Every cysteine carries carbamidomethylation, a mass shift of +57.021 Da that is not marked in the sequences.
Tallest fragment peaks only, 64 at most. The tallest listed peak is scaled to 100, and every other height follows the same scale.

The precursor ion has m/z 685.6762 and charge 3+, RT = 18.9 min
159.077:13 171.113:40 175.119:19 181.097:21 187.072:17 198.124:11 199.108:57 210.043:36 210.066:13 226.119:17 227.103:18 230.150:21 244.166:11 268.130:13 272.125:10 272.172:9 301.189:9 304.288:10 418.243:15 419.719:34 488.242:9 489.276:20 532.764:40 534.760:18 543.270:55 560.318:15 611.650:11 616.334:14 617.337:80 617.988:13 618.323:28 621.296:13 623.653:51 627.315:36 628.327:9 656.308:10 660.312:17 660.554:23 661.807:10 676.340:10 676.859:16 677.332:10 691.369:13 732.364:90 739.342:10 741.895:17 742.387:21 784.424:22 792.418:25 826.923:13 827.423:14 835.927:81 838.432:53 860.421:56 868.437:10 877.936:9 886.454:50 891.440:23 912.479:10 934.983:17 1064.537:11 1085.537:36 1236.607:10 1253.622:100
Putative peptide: ADPTSTTKPAPQQN(deam)GAAGVSR
Match confidence: 98%
Error: +1.9 ppm | Protein: PLU-1 family protein (TGGT1_253750, S7ULT6) | Location: 3018-3038 | Order taken from the database: A1-D2, P9-A10, P11-Q12, G18-S20
Explained peaks:
y1 +R	175.119
y4 +GVS	418.243
y5 +A	489.276
y6 +A	560.318
y7 +G	617.337
y8 +N(deam)	732.364
y9 +Q	860.421
y11 +PQ	1085.537
y11^2	543.270
y13 +PA	1253.622
y13^2	627.315
y14^2 +K	691.369
y15^2 +T	741.895
y16^2 +T	792.418
y17^2 +S	835.927
y18^2 +T	886.454
y19^2 +P	934.983
y19^3	623.653
b2 +AD	187.072
y11-NH3^2	534.760
y13-NH3	1236.607
y17-H2O^2	826.923
y17-NH3^2	827.423
y18-NH3^2	877.936
b15-H2O^2	739.342
a2	159.077
internal-PT-CO	171.113
internal-PT-H2O	181.097
internal-PQ-CO	198.124
internal-PT	199.108
internal-PQ	226.119
internal-TK	230.150
internal-PTSTTK	616.334

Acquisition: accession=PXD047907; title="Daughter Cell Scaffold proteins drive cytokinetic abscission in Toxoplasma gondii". Source organism: Toxoplasma gondii GT1. Sample details: material: tachyzoites. Protease used: trypsin. The instrument used was Q Exactive.